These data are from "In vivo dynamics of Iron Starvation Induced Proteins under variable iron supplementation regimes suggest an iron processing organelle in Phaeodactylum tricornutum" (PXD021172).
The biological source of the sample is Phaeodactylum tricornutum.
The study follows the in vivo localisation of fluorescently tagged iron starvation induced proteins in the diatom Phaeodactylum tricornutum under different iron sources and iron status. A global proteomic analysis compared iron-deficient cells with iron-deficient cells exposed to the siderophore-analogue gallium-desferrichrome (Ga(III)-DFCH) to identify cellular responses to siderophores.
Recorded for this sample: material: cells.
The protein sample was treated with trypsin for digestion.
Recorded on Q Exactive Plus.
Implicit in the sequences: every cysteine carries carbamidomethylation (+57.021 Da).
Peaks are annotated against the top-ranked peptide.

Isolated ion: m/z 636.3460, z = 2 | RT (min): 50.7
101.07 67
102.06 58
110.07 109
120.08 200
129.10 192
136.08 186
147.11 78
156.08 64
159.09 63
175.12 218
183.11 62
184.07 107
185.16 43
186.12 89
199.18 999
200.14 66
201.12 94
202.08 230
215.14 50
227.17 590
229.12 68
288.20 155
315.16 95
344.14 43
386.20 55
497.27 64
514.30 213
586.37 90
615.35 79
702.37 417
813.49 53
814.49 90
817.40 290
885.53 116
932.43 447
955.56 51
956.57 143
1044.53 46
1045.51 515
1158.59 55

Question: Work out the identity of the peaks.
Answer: 175.12 is y_1, 288.20 is y_2, 514.30 is y_4, 615.35 is y_5, 702.37 is y_6, 817.40 is y_7, 932.43 is y_8, 1045.51 is y_9, 1158.59 is y_10, 227.17 is b_2, 497.27 is y_4-NH3, 199.18 is a_2, 201.12 is internal LD-CO, 229.12 is internal LD, 344.14 is internal LDD, 102.06 is immonium E

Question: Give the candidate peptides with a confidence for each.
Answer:
  LLLDDSTPELR, probability 0.99